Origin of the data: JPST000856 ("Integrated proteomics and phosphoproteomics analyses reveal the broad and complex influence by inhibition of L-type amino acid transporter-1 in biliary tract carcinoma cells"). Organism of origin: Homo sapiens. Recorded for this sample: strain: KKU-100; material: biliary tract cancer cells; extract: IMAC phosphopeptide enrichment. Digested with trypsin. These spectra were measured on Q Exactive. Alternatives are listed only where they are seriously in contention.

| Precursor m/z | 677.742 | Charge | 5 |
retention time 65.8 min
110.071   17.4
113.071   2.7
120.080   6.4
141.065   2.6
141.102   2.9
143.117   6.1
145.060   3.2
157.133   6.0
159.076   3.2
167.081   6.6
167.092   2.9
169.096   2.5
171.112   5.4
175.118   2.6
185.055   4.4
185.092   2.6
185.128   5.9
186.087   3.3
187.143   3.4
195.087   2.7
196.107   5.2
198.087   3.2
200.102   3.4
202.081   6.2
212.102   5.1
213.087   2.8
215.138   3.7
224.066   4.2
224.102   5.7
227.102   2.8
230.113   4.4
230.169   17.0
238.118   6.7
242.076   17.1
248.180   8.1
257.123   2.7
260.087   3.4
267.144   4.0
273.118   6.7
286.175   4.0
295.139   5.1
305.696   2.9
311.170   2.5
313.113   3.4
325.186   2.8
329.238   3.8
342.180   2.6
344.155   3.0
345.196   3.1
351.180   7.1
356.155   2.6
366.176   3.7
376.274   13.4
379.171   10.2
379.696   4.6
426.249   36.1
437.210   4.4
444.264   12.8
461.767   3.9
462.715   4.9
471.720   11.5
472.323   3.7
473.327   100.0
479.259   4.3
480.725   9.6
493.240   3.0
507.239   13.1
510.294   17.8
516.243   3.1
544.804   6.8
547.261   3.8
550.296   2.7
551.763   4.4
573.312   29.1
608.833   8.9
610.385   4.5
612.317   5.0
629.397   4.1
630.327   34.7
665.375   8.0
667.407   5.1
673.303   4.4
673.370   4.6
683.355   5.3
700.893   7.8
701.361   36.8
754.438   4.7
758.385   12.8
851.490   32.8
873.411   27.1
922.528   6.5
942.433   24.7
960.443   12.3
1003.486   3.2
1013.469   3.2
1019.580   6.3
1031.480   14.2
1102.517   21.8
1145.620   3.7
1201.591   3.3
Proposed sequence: (tmt)-VDEGAGDSAAVASGGAQTLALAGS(ph)PAPSGHPK(tmt) (prob. 0.99)
Monoisotopic mass: 3383.6764 Da; Explained intensity: 77%; Cleavages seen: 18 of 31; Protein: Opioid growth factor receptor (OGFR, Q9NZT2); Residues: 461-492; Neutral mass: 3383.674 Da
Peak identities: 376.274 y1, 473.327 y2, 610.385 y3, 305.696 y3++, 667.407 y4, 754.438 y5, 851.490 y6, 426.249 y6++, 922.528 y7, 461.767 y7++, 1019.580 y8, 510.294 y8++, 329.238 b1, 444.264 b2, 630.327 b4, 701.361 b5, 758.385 b6, 873.411 b7, 960.443 b8, 1031.480 b9, 1102.517 b10, 1201.591 b11, 544.804 y9-H3PO4++, 1145.620 y10-H3PO4, 608.833 y11-H3PO4++, 665.375 y12-H3PO4++, 700.893 y13-H3PO4++, 612.317 b4-H2O, 683.355 b5-H2O, 942.433 b8-H2O, 1013.469 b9-H2O, 673.370 a5, 1003.486 a9, 141.065 int(SA-H2O), 141.102 int(PA-CO), 143.117 int(AV-CO), 145.060 int(SG), 157.133 int(LA-CO), 159.076 int(SA), 167.081 int(PS-H2O), 167.092 int(GH-CO), 169.096 int(PA), 171.112 int(AV), 185.092 int(PS), 185.128 int(LA), 186.087 int(GAG), 187.143 int(TL-CO), 195.087 int(GH), 200.102 int(AQ), 202.081 int(SGG), 212.102 int(QT-H2O), 215.138 int(TL), 230.113 int(QT), 242.076 int(GDS-H2O), 257.123 int(GAQ), 260.087 int(GDS), 273.118 int(ASGG), 286.175 int(TLA), 379.171 int(PSGH), 547.261 int(PAPSGH), 110.071 immonium H, 230.169 cleaved tag